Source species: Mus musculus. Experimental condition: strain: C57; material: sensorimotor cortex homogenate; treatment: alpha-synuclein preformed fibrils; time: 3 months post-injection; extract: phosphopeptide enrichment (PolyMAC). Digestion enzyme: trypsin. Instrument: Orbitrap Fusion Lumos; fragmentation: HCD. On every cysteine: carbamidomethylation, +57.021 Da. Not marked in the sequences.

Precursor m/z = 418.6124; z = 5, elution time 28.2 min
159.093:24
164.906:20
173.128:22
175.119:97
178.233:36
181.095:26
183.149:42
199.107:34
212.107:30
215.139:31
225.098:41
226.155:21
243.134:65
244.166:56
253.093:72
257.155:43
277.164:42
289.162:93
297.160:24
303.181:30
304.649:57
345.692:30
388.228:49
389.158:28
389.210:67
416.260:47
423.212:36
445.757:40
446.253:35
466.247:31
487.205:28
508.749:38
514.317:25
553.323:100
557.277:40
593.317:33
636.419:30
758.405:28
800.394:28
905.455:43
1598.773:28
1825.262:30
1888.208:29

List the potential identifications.
1. LEAHS[Phospho]PKNEILSHHLQR | near certain, 99%

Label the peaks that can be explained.
y1 = 175.12 | y2 = 303.18 | y3 = 416.26 | y4 = 553.32 | y4(2+) = 277.16 | y5(2+) = 345.69 | y6(2+) = 389.21 | y7(2+) = 445.76 | b2 = 243.13 | a2 = 215.14

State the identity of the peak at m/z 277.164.
The peak at m/z 277.164 belongs to y4(2+), i.e. the last 4 residues (HLQR), charge 2+.

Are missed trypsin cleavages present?
No cut occurred after K7, so the count is 1.

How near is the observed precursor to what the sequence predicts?
Theoretical m/z = 418.6126, thus error = -0.5 ppm.

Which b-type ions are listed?
b2.